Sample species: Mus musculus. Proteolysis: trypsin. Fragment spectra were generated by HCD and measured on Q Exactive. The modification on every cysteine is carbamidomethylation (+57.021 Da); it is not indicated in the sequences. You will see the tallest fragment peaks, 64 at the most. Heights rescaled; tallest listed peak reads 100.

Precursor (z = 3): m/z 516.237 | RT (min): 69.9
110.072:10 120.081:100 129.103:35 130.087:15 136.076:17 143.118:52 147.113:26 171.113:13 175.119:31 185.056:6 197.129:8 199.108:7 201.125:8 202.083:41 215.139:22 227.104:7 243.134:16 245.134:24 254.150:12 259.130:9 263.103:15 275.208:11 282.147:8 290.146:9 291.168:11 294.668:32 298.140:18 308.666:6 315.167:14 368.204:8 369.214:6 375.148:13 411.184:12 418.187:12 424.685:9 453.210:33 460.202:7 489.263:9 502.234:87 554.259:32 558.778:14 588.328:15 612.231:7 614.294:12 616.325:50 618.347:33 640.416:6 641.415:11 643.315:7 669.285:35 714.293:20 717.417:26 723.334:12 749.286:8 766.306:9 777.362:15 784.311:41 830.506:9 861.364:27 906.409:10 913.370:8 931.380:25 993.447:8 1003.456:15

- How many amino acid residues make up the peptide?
  12 residues long.

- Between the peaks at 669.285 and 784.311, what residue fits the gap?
  The observed gap, 115.026, agrees with the residue mass of aspartate (D), 115.027.

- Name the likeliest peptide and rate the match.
  TCRVVFDDTYDR (99%)

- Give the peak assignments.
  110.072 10 ?
120.081 100 imm. F
129.103 35 ?
130.087 15 ?
136.076 17 imm. Y
143.118 52 ?
147.113 26 ?
171.113 13 ?
175.119 31 y1
185.056 6 ?
197.129 8 ?
199.108 7 ?
201.125 8 ?
202.083 41 ?
215.139 22 ?
227.104 7 ?
243.134 16 ?
245.134 24 ?
254.150 12 ?
259.130 9 b4++
263.103 15 ?
275.208 11 ?
282.147 8 ?
290.146 9 y2
291.168 11 ?
294.668 32 ?
298.140 18 ?
308.666 6 b5++
315.167 14 ?
368.204 8 ?
369.214 6 ?
375.148 13 ?
411.184 12 ?
418.187 12 b3
424.685 9 ?
453.210 33 y3
460.202 7 ?
489.263 9 ?
502.234 87 ?
554.259 32 y4
558.778 14 ?
588.328 15 a5
612.231 7 ?
614.294 12 ?
616.325 50 b5
618.347 33 ?
640.416 6 ?
641.415 11 ?
643.315 7 y10++
669.285 35 y5
714.293 20 ?
717.417 26 ?
723.334 12 y11++
749.286 8 ?
766.306 9 y6-H2O
777.362 15 ?
784.311 41 y6
830.506 9 ?
861.364 27 ?
906.409 10 ?
913.370 8 y7-H2O
931.380 25 y7
993.447 8 b8
1003.456 15 ?

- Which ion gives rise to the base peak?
  Ion imm. F is the peak at m/z 120.081: the immonium ion of phenylalanine.